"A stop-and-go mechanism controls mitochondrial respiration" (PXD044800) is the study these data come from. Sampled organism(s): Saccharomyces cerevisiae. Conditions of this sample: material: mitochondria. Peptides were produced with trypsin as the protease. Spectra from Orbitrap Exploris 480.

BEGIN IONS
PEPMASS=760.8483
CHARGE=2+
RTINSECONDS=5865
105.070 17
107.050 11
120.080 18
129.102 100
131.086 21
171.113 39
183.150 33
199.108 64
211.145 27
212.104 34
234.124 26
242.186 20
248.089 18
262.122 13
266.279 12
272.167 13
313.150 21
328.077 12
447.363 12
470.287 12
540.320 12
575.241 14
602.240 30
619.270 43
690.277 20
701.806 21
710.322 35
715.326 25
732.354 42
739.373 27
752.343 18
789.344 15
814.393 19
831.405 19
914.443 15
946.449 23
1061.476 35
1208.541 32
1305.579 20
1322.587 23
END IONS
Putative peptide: TPNFDDVLKENND - almost certain
Mass error: +2.0 ppm
Share of listed intensity explained: 62%
Protein match: Cytochrome b-c1 complex subunit Rieske, mitochondrial (RIP1, P08067)
Location: 36-48
Organism: Saccharomyces cerevisiae
Residues whose order the peaks leave open: K9-N11, N12-D13
Fragment annotation:
199.108 → b2
619.270 → y5
732.354 → y6
171.113 → a2
1061.476 → y9
710.322 → y12++
212.104 → PN internal
1208.541 → y10
602.240 → y5-NH3
715.326 → y6-NH3
1322.587 → y11
946.449 → y8
701.806 → y12-NH3++
313.150 → b3
1305.579 → y11-NH3
690.277 → b6
242.186 → LK internal
814.393 → y7-NH3
752.343 → p-NH3++
120.080 → imm F
248.089 → y2
789.344 → b7
575.241 → b5